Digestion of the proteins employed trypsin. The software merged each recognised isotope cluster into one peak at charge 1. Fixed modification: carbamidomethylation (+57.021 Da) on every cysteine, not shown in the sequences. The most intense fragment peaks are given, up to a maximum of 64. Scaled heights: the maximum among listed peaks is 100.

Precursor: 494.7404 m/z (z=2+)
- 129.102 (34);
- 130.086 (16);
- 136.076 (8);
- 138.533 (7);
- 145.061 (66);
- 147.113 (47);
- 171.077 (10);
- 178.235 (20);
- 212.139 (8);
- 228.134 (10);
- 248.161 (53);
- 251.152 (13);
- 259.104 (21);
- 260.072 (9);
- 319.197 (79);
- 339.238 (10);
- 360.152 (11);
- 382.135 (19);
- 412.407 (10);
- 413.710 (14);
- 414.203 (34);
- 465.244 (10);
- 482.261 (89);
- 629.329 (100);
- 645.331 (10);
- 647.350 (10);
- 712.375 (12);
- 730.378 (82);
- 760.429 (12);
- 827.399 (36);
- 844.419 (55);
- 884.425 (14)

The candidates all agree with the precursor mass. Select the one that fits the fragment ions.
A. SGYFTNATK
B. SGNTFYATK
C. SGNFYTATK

SGNTFYATK, listed as B. b and y ions matched to peaks: 5 for A, 10 for B and 7 for C.

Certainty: near certain
Assignments: 129.102 y1-H2O+ | 130.086 y1-NH3+ | 136.076 immonium Y | 145.061 b2+ | 147.113 y1+ | 248.161 y2+ | 259.104 b3+ | 319.197 y3+ | 360.152 b4+ | 413.710 y7-H2O++ | 414.203 y7-NH3++ | 482.261 y4+ | 629.329 y5+ | 730.378 y6+ | 827.399 y7-NH3+ | 844.419 y7+